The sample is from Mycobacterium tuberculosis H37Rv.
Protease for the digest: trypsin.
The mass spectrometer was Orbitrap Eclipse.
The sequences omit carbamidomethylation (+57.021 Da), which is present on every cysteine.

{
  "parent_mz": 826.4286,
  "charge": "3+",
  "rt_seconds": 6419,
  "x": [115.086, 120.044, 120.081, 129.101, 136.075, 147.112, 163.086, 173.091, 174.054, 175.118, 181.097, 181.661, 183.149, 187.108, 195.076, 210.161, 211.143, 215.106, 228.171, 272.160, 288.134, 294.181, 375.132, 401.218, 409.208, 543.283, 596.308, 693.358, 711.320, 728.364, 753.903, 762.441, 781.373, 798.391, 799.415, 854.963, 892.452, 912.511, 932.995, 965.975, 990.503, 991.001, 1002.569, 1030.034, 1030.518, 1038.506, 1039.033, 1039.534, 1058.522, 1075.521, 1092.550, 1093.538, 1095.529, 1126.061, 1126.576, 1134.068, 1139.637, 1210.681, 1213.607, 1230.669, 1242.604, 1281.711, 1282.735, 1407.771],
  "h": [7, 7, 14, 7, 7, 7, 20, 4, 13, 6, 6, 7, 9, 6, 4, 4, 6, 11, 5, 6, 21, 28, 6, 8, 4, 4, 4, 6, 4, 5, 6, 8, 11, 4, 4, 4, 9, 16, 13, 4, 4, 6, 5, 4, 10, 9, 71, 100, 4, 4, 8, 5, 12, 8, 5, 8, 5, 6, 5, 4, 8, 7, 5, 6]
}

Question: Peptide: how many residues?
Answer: The peptide is 21 residues long.

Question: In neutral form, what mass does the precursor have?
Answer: 2476.264 Da, the result of (m/z minus 1.00728) times 3.

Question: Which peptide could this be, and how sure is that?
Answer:
  LPW[+3.9949]PDGTTVFELDRPQVLDFK [good]

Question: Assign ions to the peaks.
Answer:
imm F: 120.08
y1-H2O: 129.10
y1: 147.11
a2: 183.15
b2: 211.14
y2: 294.18
b3: 401.22
y3: 409.21
y12^2: 753.90
y16^2: 933.00
y17^2: 990.50
y17^2 M+1: 991.00
y8: 1002.57
y18-H2O^2: 1030.03
y18-NH3^2: 1030.52
y18^2: 1039.03
y18^2 M+1: 1039.53
b19^2: 1092.55
y19^2: 1134.07
y10: 1230.67

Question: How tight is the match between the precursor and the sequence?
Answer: With a calculated m/z of 826.4286, the error comes to +0.1 ppm.

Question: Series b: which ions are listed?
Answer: b2, b3 and b19.